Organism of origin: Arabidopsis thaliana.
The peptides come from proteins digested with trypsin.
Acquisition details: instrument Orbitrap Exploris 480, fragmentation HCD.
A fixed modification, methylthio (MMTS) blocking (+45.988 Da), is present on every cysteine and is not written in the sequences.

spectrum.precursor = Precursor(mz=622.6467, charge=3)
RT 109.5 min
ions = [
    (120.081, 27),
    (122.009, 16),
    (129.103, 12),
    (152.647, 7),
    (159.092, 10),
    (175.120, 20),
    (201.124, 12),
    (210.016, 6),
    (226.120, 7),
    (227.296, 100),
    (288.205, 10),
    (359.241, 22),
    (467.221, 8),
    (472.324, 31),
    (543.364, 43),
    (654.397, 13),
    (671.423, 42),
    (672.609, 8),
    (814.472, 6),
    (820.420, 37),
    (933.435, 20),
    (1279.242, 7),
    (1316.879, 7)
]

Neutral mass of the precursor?
The expression (m/z − 1.00728) × 3 evaluates to 1864.918 Da.

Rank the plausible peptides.
INKDEFADLCQAIALR
Match probability: 99%

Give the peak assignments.
- Imm-F, 120.081
- y1, 175.120
- y2, 288.205
- y3, 359.241
- b8^2+, 467.221
- y4, 472.324
- y5, 543.364
- y6-NH3, 654.397
- y6, 671.423
- y7, 820.420
- b8, 933.435

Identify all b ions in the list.
b8.

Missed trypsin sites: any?
Count: 1. Location: after K3.

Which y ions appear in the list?
y1, y2, y3, y4, y5, y6 and y7.

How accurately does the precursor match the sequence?
The calculated m/z equals 622.6465; accordingly, the error equals +0.4 ppm.